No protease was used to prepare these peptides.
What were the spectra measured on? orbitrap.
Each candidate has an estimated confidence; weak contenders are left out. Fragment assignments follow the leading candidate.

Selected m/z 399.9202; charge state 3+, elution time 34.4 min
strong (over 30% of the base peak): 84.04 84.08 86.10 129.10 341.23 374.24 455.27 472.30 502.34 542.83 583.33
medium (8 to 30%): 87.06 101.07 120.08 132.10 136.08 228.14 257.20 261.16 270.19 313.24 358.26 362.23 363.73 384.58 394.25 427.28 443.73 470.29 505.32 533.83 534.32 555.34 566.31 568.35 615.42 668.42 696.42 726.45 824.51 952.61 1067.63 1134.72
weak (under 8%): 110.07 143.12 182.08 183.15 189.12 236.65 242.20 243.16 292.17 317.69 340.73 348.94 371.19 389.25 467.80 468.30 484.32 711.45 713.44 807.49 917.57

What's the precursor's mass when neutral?
By the relation M = (m/z − 1.00728) × 3, M is 1196.739 Da.

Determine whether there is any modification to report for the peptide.
No modifications to list.

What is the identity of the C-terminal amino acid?
Leucine or isoleucine [L/I].

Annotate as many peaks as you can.
m/z 132.10: y1 +L
m/z 189.12: y2 +G
m/z 374.24: y4 +KG
m/z 502.34: y5 +K
m/z 615.42: y6 +L
m/z 270.19: b2 +RL
m/z 341.23: b3 +A
m/z 455.27: b4 +N
m/z 228.14: b4++
m/z 583.33: b5 +Q
m/z 292.17: b5++
m/z 696.42: b6 +L
m/z 824.51: b7 +K
m/z 952.61: b8 +K
m/z 505.32: b9++ +G
m/z 533.83: b10++ +G
m/z 243.16: y5-NH3++
m/z 726.45: y7-NH3
m/z 363.73: y7-NH3++
m/z 566.31: b5-NH3
m/z 807.49: b7-NH3
m/z 467.80: b8-H2O++
m/z 468.30: b8-NH3++
m/z 313.24: a3
m/z 427.28: a4
m/z 555.34: a5
m/z 668.42: a6
m/z 394.25: precursor-NH3+++
m/z 257.20: internal-KK
m/z 84.04: imm(Q-NH3)
m/z 84.08: imm(K-NH3)
m/z 86.10: imm(L/I)
m/z 87.06: imm(N)
m/z 101.07: imm(Q)

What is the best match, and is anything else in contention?
RLANQLKKGGL
Conf.: 99%

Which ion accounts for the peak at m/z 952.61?
You are looking at b8 at m/z 952.61, which corresponds to the first 8 residues (RLANQLKK), charge 1+.

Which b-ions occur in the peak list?
b2, b3, b4, b5, b6, b7, b8, b9 and b10.

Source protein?
Solute carrier family 12 member 9 (SLC12A9, Q9BXP2), residues 549 to 559.

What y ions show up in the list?
y1, y2, y4, y5 and y6.